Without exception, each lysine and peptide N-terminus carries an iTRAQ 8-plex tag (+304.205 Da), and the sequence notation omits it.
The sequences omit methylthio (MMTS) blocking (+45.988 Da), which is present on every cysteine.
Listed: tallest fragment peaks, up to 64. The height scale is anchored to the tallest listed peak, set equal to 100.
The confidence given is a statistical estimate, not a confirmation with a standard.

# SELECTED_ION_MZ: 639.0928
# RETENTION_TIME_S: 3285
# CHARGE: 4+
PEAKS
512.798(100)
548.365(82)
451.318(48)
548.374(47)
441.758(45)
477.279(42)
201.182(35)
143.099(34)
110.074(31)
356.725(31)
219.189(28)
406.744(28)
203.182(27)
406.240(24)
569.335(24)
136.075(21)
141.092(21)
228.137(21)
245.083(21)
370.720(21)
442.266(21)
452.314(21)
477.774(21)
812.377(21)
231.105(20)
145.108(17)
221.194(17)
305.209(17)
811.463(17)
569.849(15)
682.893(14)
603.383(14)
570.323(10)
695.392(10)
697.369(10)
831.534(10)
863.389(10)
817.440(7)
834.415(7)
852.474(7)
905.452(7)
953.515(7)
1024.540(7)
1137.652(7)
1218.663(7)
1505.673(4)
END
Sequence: VQAHAAAALINFTEDCPK [high]
Mods: only the fixed ones; Mass error: +3.1 ppm; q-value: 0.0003; Protein: Importin-5 (IPO5, O00410); Organism: Homo sapiens; Observed mass: 2552.342 Da
Peaks accounted for:
110.074,imm H
370.720,b4++
406.240,b5++
441.758,b6++
451.318,y1
477.279,b7++
512.798,b8++
548.374,y2
569.335,b9++
603.383,b3
682.893,b11++
697.369,y3
811.463,b5
1137.652,b9

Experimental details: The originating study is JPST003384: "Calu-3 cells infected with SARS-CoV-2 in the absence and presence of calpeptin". Source organism: Homo sapiens. Conditions of this sample: strain: Calu-3; material: cells. The sample was digested using trypsin. Instrument = TripleTOF 5600.